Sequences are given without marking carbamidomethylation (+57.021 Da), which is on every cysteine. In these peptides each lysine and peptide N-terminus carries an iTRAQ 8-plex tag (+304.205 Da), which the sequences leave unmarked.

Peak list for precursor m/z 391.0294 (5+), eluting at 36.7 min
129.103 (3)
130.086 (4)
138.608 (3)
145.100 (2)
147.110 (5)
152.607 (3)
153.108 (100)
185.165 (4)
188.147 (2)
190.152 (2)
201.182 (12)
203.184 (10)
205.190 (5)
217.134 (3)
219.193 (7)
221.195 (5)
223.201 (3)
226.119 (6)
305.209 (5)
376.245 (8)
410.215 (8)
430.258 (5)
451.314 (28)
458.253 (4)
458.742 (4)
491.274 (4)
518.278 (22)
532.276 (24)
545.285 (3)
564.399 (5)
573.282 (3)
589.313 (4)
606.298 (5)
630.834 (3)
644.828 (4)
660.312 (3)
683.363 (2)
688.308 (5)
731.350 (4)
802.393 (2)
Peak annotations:
ion	m/z
y(1)	451.314
y(2)	564.399
b(1)	376.245
b(2)	491.274
b(3)	606.298
b(5)^2+	410.215
b(6)^2+	458.742
b(7)^2+	532.276
b(9)^2+	644.828
b(5)-17	802.393
tag ion	305.209
Peptide matches:
* ADDGRPFPQVIK (confident, 99%)
Molecular formula: C74[13C]14H143N23[15N]2O24; Monoisotopic mass: 1950.1148 Da; Precursor error: -2.1 ppm; Matched intensity: 29%; Bonds covered: 9 of 11; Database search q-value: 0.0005; Protein match: Fructose-bisphosphate aldolase (ALDOA, A0A8C2S6R2); Position in protein: 169-180; Neutral mass: 1950.111 Da

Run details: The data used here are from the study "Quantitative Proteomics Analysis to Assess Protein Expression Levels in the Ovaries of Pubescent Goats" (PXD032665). Taxon: Capra hircus. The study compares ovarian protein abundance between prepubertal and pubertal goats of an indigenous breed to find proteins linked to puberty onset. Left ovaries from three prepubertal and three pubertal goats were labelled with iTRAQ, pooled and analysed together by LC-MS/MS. Sample details: strain: Anhui white goat; material: ovary; itraq mix: prepubertal and pubertal ovaries. The digest was prepared with trypsin. Measurements were performed with Q Exactive HF as the instrument.